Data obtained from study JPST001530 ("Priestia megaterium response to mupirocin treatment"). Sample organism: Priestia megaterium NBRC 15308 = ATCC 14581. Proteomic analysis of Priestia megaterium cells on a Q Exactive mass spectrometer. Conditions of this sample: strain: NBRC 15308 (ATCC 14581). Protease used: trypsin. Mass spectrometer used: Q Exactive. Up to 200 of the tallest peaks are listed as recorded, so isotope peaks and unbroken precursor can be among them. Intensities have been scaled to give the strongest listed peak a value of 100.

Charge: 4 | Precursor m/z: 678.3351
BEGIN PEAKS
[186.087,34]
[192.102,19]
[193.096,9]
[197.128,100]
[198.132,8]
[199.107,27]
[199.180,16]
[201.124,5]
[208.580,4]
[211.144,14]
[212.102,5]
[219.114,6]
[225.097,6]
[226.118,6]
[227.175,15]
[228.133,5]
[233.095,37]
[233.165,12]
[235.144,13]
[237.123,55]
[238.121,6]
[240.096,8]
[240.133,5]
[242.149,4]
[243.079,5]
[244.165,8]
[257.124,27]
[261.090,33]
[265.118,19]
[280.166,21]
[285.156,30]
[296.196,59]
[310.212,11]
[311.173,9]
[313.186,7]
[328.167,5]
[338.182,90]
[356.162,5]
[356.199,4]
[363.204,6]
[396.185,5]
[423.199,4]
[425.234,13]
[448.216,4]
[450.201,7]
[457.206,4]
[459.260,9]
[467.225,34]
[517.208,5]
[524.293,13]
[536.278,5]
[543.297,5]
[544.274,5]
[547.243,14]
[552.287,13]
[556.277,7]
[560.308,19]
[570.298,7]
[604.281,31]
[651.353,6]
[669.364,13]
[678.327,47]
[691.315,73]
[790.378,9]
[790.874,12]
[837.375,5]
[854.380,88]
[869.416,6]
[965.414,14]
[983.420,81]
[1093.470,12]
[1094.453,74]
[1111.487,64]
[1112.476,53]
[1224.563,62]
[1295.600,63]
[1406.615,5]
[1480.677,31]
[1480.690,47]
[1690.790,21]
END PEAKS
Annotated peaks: [(338.182, "y2 +YR"), (467.225, "y3 +E"), (604.281, "y4 +H"), (691.315, "y5 +S"), (854.380, "y6 +Y"), (983.420, "y7 +E"), (1111.487, "y8 +Q"), (1224.563, "y9 +I"), (1295.600, "y10 +A"), (1480.677, "y12 +GQ"), (790.378, "y13 2+ +V"), (261.090, "b2 +EM"), (570.298, "b5 +LPV"), (669.364, "b6 +V"), (450.201, "y3-NH3"), (965.414, "y7-H2O"), (1093.470, "y8-H2O"), (1094.453, "y8-NH3"), (547.243, "y8-H2O 2+"), (243.079, "b2-H2O"), (356.162, "b3-H2O"), (552.287, "b5-H2O"), (651.353, "b6-H2O"), (233.095, "a2"), (186.087, "internal-GQ"), (197.128, "internal-PV"), (199.107, "internal-TP"), (201.124, "internal-TV"), (211.144, "internal-LP"), (225.097, "internal-SH"), (237.123, "internal-YT-CO"), (242.149, "internal-IQ"), (257.124, "internal-GQA"), (265.118, "internal-YT"), (285.156, "internal-VGQ"), (296.196, "internal-PVV"), (310.212, "internal-LPV"), (313.186, "internal-QAI"), (459.260, "internal-PVVY"), (560.308, "internal-PVVYT"), (198.132, "internal-PV isotope"), (790.874, "y13 2+ isotope")]
Ranked matches:
1) EMLPVVYTPTVGQAIQEYSHEYR - 99%
Modified residues: none
Precursor error: +0.2 ppm
Intensity explained: 75%
Bond coverage: 14 of 22
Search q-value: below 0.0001
Precursor neutral mass: 2709.311 Da